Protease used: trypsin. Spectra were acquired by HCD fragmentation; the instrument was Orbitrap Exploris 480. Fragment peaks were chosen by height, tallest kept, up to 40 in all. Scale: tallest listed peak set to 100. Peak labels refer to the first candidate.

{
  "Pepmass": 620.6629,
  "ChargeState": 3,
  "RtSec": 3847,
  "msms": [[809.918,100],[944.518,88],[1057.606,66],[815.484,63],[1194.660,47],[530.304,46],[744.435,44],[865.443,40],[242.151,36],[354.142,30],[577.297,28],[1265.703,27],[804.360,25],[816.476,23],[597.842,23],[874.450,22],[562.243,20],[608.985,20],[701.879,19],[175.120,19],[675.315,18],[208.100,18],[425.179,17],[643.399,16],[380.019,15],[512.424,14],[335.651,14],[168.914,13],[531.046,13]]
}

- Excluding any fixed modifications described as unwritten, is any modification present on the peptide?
  No, none.

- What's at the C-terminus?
  Arginine (R)

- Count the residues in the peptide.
  Residue count: 16.

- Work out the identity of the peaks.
  175.12 -> y1 +R, 530.30 -> y4 +NQL, 643.40 -> y5 +I, 744.44 -> y6 +T, 815.48 -> y7 +A, 944.52 -> y8 +E, 1057.61 -> y9 +L, 1194.66 -> y10 +H, 597.84 -> y10^2+, 1265.70 -> y11 +A, 701.88 -> y12^2+ +H, 809.92 -> y14^2+ +SE, 242.15 -> b2 +LQ, 865.44 -> y15-NH3^2+, 354.14 -> SEH internal, 425.18 -> SEHA internal

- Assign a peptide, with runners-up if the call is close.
  LQSEHAHLEATINQLR, 99%

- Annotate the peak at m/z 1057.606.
  That's y9 at m/z 1057.606, in other words the last 9 residues (LEATINQLR), charge 1+.